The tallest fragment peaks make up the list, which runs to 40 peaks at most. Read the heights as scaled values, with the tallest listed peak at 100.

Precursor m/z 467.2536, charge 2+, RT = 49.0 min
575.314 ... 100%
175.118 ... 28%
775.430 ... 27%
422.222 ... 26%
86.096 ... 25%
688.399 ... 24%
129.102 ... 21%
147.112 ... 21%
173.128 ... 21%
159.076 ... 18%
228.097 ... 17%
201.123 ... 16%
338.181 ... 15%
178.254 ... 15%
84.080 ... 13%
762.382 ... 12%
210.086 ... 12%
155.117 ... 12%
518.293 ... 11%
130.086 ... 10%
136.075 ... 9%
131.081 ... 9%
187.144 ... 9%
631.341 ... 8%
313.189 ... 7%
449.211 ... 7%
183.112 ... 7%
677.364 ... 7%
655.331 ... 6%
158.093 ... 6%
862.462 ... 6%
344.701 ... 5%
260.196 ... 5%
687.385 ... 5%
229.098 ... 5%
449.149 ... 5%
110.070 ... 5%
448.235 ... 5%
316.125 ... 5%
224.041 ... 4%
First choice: ASSIGGNSIK (prob. 99%)
Theoretical neutral mass: 932.4927 Da | Intensity explained: 63% | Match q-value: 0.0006 | Measured neutral mass: 932.493 Da
Peaks accounted for:
575.314 ... 100% [y6]
175.118 ... 28% [none]
775.430 ... 27% [y8]
422.222 ... 26% [none]
86.096 ... 25% [L/I immonium]
688.399 ... 24% [y7]
129.102 ... 21% [y1-H2O]
147.112 ... 21% [y1]
173.128 ... 21% [int SI-CO]
159.076 ... 18% [b2]
228.097 ... 17% [b3-H2O]
201.123 ... 16% [int SI]
338.181 ... 15% [none]
178.254 ... 15% [none]
84.080 ... 13% [K-NH3 immonium]
762.382 ... 12% [none]
210.086 ... 12% [none]
155.117 ... 12% [none]
518.293 ... 11% [y5]
130.086 ... 10% [y1-NH3]
136.075 ... 9% [none]
131.081 ... 9% [a2]
187.144 ... 9% [none]
631.341 ... 8% [none]
313.189 ... 7% [none]
449.211 ... 7% [none]
183.112 ... 7% [int SI-H2O]
677.364 ... 7% [none]
655.331 ... 6% [none]
158.093 ... 6% [none]
862.462 ... 6% [y9]
344.701 ... 5% [y7++]
260.196 ... 5% [y2]
687.385 ... 5% [none]
229.098 ... 5% [none]
449.149 ... 5% [none]
110.070 ... 5% [none]
448.235 ... 5% [none]
316.125 ... 5% [int GGNS]
224.041 ... 4% [none]

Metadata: The sample: organism: Saccharomyces cerevisiae. The proteins underwent trypsin digestion. Method used for fragmentation: HCD.